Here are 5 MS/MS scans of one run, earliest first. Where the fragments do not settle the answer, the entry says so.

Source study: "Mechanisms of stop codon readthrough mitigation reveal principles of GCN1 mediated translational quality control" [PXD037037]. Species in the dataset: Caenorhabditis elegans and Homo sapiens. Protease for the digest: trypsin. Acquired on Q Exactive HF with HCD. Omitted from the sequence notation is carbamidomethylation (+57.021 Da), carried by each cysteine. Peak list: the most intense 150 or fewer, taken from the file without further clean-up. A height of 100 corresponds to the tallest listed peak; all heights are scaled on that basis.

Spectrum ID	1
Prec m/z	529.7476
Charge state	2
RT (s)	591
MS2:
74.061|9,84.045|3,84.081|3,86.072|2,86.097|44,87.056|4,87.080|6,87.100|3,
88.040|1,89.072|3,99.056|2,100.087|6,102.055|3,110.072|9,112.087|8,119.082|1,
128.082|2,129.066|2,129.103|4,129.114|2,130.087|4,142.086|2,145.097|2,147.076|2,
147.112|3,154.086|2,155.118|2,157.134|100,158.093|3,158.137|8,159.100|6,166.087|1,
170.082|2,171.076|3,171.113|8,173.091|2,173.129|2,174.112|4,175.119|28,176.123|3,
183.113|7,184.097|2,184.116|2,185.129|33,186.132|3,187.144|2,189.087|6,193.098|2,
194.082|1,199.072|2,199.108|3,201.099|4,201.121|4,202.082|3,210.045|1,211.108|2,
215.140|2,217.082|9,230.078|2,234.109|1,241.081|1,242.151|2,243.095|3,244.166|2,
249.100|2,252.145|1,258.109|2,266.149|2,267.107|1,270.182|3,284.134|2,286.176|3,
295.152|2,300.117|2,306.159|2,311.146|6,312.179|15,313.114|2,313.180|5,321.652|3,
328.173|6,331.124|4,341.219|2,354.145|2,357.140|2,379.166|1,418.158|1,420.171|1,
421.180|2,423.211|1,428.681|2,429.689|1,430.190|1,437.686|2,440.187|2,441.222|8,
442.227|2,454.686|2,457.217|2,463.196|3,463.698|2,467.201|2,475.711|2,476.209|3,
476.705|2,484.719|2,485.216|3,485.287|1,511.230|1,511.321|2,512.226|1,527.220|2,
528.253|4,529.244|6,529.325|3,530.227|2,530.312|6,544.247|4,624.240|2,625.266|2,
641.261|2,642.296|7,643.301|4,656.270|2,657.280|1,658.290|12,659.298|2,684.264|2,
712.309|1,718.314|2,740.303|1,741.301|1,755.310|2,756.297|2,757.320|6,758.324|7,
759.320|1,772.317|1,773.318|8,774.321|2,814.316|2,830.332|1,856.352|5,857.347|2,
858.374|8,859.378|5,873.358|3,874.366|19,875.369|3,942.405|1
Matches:
* AITDNSEH[Oxidation]R (confidence 0.75)
* other (confidence 0.25)
What each peak is: 175.119 = y1 +R; 328.173 = y2 +H[Oxidation]; 457.217 = y3 +E; 544.247 = y4 +S; 658.290 = y5 +N; 773.318 = y6 +D; 874.366 = y7 +T; 437.686 = y7++; 185.129 = b2 +AI; 286.176 = b3 +T; 158.093 = y1-NH3; 311.146 = y2-NH3; 440.187 = y3-NH3; 527.220 = y4-NH3; 641.261 = y5-NH3; 755.310 = y6-H2O; 756.297 = y6-NH3; 856.352 = y7-H2O; 428.681 = y7-H2O++; 157.134 = a2; 187.144 = int(IT-CO); 189.087 = int(TD-CO); 199.072 = int(TD-H2O); 202.082 = int(NS); 215.140 = int(IT); 217.082 = int(TD); 230.078 = int(DN); 313.114 = int(TDN-H2O); 331.124 = int(TDN); 418.158 = int(TDNS); 74.061 = imm T; 84.045 = imm E-H2O; 86.097 = imm L/I; 87.056 = imm N; 88.040 = imm D; 102.055 = imm E; 110.072 = imm H; 112.087 = imm R-NH3; 129.114 = imm R; 87.100 = imm L/I iso1; 158.137 = a2 iso1; 176.123 = y1 iso1; 186.132 = b2 iso1; 659.298 = y5 iso1; 774.321 = y6 iso1; 875.369 = y7 iso1

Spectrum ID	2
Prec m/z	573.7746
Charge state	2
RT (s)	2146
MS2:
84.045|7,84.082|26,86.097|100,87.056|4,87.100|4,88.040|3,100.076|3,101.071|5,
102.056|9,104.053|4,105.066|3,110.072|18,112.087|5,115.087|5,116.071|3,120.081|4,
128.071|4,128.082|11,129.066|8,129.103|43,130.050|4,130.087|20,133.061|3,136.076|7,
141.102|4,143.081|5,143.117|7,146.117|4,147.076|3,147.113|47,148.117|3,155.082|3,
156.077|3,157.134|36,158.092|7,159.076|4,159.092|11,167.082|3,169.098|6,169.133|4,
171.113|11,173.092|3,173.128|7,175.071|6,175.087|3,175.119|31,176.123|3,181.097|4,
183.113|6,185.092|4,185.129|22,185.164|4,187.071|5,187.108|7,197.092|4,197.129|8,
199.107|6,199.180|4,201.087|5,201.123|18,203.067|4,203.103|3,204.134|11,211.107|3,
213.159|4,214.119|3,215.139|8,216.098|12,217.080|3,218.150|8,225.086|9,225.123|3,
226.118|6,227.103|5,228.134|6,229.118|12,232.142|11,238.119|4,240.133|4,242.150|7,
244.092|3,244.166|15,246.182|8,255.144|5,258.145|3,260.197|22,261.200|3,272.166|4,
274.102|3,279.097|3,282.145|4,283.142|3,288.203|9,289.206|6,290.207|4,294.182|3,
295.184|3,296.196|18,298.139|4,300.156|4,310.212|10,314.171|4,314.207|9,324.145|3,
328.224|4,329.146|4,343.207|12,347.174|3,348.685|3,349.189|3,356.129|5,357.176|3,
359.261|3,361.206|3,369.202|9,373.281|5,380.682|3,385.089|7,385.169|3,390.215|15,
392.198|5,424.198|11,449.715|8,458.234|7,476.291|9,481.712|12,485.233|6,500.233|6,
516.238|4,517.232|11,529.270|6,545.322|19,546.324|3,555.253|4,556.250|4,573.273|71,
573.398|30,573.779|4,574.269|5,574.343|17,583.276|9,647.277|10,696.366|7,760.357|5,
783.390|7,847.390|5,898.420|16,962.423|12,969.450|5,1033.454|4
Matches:
* LAN[Deamidated]SLM[Oxidation]MHGR (confidence 0.55)
* LAN[Deamidated]SLMM[Oxidation]HGR (confidence 0.45)
What each peak is (first sequence): 175.119 = y1 +R; 232.142 = y2 +G; 369.202 = y3 +H; 500.233 = y4 +M; 647.277 = y5 +M[Oxidation]; 324.145 = y5++; 760.357 = y6 +L; 380.682 = y6++; 847.390 = y7 +S; 424.198 = y7++; 962.423 = y8 +N[Deamidated]; 481.712 = y8++; 1033.454 = y9 +A; 517.232 = y9++; 185.129 = b2 +LA; 300.156 = b3 +N[Deamidated]; 158.092 = y1-NH3; 583.276 = y5-CH4SO; 696.366 = y6-CH4SO; 348.685 = y6-CH4SO++; 783.390 = y7-CH4SO; 392.198 = y7-CH4SO++; 898.420 = y8-CH4SO; 449.715 = y8-CH4SO++; 485.233 = y9-CH4SO++; 282.145 = b3-H2O; 157.134 = a2; 272.166 = a3; 274.102 = int(AN[Deamidated]S); 86.097 = imm L/I; 104.053 = imm M; 110.072 = imm H; 112.087 = imm R-NH3; 87.100 = imm L/I iso1; 176.123 = y1 iso1

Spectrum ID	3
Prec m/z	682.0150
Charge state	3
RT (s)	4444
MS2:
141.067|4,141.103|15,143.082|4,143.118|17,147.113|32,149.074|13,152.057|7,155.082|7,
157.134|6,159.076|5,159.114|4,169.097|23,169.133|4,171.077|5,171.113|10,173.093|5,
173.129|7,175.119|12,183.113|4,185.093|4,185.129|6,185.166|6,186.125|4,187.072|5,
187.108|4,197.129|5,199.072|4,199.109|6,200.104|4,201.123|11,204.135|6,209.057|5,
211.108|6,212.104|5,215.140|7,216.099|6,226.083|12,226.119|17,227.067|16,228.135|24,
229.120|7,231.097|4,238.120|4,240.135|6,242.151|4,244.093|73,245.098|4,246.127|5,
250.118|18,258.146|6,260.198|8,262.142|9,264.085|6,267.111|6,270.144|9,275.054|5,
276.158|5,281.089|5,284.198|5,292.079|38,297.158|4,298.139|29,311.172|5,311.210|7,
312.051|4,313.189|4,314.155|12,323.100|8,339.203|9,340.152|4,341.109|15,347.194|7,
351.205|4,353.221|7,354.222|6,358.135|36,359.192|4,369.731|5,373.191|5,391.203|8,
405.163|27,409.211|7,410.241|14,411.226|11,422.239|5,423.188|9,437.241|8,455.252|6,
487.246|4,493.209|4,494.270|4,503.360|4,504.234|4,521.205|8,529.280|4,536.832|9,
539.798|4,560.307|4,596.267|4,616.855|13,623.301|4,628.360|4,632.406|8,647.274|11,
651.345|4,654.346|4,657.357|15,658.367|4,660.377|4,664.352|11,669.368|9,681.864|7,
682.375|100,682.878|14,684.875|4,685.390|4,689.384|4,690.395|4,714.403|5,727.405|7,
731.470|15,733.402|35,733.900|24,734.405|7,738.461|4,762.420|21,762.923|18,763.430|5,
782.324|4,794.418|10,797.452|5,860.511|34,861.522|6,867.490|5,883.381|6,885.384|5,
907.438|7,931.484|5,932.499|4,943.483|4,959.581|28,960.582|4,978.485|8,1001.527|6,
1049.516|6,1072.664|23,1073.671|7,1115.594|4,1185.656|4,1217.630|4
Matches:
* VGAIAASYISMWIAEQ[Deamidated]FGK as its M+1 isotope (confidence 0.25)
* other (confidence 0.75)
What each peak is: 147.113 = y1 +K; 204.135 = y2 +G; 351.205 = y3 +F; 228.135 = b3 +VGA; 733.402 = b8; 186.125 = y2-H2O; 187.108 = y2-NH3; 734.405 = b8 iso1

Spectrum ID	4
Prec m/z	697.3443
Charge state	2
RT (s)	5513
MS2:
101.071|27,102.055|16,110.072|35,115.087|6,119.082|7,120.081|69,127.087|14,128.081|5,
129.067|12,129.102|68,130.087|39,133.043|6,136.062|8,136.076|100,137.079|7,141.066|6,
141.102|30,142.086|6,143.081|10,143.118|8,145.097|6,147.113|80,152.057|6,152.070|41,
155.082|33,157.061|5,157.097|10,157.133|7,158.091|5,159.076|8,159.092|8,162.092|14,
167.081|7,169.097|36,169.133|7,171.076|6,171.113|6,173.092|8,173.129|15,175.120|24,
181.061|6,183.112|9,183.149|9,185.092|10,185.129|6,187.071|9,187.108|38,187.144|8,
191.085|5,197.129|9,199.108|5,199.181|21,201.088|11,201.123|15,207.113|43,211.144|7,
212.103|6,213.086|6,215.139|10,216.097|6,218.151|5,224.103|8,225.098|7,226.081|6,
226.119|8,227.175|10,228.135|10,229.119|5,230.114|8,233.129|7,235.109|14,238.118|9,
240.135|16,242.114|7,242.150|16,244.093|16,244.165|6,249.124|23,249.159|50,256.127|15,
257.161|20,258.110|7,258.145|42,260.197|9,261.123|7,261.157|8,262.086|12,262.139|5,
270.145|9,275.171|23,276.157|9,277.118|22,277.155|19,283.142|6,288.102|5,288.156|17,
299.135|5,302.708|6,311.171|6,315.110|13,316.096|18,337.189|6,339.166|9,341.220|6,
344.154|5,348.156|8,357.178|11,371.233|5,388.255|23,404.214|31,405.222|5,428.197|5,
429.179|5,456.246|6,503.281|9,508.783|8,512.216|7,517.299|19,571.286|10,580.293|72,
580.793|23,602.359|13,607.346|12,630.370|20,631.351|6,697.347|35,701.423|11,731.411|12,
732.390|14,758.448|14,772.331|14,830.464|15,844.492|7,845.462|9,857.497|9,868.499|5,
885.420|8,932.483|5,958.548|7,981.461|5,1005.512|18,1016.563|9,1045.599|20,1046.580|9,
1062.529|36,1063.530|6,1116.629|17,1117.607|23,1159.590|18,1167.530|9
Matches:
* FSPGCLTNQ[Deamidated]IQK (confidence 0.85)
* FSPGCLTN[Deamidated]QIQK (confidence 0.15)
Explained intensity: 34%; Residues the ladder does not order: F1-S2, C5-L6, T7-N8
What each peak is (first sequence): 147.113 = y1 +K; 275.171 = y2 +Q; 388.255 = y3 +I; 517.299 = y4 +Q[Deamidated]; 732.390 = y6 +TN; 1005.512 = y8 +CL; 1062.529 = y9 +G; 1159.590 = y10 +P; 580.293 = y10++; 235.109 = b2 +FS; 129.102 = y1-H2O; 130.087 = y1-NH3; 257.161 = y2-H2O; 258.145 = y2-NH3; 371.233 = y3-NH3; 571.286 = y10-H2O++; 207.113 = a2; 697.347 = parent++; 224.103 = int(SPG-H2O); 242.114 = int(SPG); 315.110 = int(PGC); 357.178 = int(NQ[Deamidated]I); 428.197 = int(PGCL); 101.071 = imm Q; 120.081 = imm F; 133.043 = imm C(cam); 580.793 = y10++ iso1; 1063.530 = y9 iso1

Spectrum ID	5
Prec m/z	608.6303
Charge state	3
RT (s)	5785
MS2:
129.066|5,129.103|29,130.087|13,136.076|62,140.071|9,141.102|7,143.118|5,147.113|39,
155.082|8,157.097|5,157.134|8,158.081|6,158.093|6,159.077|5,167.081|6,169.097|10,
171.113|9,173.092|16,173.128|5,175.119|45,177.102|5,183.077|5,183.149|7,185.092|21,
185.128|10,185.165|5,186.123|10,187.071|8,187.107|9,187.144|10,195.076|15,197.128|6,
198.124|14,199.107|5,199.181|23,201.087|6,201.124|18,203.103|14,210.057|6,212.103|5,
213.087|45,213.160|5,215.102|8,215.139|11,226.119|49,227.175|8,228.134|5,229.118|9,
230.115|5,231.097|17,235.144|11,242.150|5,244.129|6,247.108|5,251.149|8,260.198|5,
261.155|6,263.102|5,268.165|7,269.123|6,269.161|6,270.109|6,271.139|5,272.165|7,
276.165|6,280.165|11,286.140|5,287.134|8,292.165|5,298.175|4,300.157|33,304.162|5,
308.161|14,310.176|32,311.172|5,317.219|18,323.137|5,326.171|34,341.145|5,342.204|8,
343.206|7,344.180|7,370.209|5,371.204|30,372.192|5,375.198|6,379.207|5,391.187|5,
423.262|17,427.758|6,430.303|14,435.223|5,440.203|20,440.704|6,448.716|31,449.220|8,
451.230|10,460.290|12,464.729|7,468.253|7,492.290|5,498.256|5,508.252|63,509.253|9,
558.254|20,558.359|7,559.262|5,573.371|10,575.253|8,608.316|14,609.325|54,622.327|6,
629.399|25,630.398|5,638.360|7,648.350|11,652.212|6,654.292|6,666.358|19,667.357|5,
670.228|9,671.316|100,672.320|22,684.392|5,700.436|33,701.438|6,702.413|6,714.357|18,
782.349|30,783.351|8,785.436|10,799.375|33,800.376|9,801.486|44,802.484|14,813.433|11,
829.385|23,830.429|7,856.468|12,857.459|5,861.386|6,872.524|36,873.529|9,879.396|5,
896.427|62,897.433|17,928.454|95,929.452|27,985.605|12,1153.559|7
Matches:
* VDRPPTFDPQYGFER (confidence 0.99)
Explained intensity: 46%; Residues the ladder does not order: V1-D2, P5-T6
What each peak is: 175.119 = y1 +R; 304.162 = y2 +E; 451.230 = y3 +F; 226.119 = y3++; 508.252 = y4 +G; 671.316 = y5 +Y; 799.375 = y6 +Q; 896.427 = y7 +P; 448.716 = y7++; 215.102 = b2 +VD; 371.204 = b3 +R; 468.253 = b4 +P; 666.358 = b6 +PT; 813.433 = b7 +F; 928.454 = b8 +D; 464.729 = b8++; 1153.559 = b10 +PQ; 158.093 = y1-NH3; 287.134 = y2-NH3; 654.292 = y5-NH3; 782.349 = y6-NH3; 391.187 = y6-H2O++; 879.396 = y7-NH3; 440.203 = y7-NH3++; 177.102 = b3-H2O++; 648.350 = b6-H2O; 187.107 = a2; 638.360 = a6; 785.436 = a7; 171.113 = int(PT-CO); 185.092 = int(DP-CO); 199.107 = int(PT); 213.087 = int(DP); 263.102 = int(FD); 341.145 = int(DPQ); 558.254 = int(PPTFD); 136.076 = imm Y; 440.704 = y7-NH3++ iso1; 449.220 = y7++ iso1; 509.253 = y4 iso1; 559.262 = int(PPTFD) iso1; 667.357 = b6 iso1; 672.320 = y5 iso1; 783.351 = y6-NH3 iso1; 800.376 = y6 iso1; 897.433 = y7 iso1; 929.452 = b8 iso1